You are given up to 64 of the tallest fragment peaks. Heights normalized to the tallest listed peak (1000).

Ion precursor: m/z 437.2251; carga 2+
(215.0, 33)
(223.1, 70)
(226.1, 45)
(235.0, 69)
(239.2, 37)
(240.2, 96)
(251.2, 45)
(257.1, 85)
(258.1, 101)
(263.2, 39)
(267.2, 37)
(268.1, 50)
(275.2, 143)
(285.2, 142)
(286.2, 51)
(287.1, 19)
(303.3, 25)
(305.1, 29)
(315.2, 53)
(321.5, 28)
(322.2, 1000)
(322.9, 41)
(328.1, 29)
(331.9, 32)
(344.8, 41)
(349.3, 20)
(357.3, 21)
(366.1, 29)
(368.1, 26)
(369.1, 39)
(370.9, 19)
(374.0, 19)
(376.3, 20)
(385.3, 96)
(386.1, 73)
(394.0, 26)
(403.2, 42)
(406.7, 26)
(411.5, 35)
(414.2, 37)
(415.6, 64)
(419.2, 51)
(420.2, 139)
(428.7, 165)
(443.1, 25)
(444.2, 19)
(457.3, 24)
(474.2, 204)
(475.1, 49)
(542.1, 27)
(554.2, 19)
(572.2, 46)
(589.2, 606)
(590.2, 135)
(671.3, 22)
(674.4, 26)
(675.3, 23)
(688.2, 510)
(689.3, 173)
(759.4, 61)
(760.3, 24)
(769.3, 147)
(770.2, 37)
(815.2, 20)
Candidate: NAVDAQQK [confident, 99%]
Modifications: none; Elemental formula: C35H60N12O14; Monoisotopic mass: 872.4352 Da; Precursor mass error: +0.5 ppm; Matched intensity: 46%; Backbone bonds with an ion: 6 of 7; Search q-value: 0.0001; Source protein: Uncharacterized protein YaaN (yaaN, P37535); Position in protein: 293-300; Neutral mass: 872.436 Da; Order taken from the database: Q7-K8
Assigned peaks:
a3+ or y2-H2O+	257.1
y2-NH3+	258.1
b3-H2O+	267.2
b3-NH3+	268.1
y2+	275.2
b3+	285.2
y3-H2O+	385.3
y3+	403.2
y4+	474.2
y4+ 13C	475.1
y5-NH3+	572.2
y5+	589.2
y5+ 13C	590.2
y6-NH3+	671.3
y6+	688.2
y6+ 13C	689.3
y7+	759.4
y7+ 13C	760.3

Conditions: The sample under study is from Bacillus subtilis subsp. subtilis NCIB 3610 = ATCC 6051 = DSM 10. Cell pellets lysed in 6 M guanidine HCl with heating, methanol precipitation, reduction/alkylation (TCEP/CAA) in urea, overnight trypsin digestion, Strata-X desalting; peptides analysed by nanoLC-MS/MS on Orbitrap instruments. Sample conditions: strain: NCIB 3610; material: pellicle biofilm cells; time: 32 h. The digesting enzyme was trypsin. The spectra were recorded with HCD fragmentation. Fragment masses are of low resolution, good to about 0.5 m/z.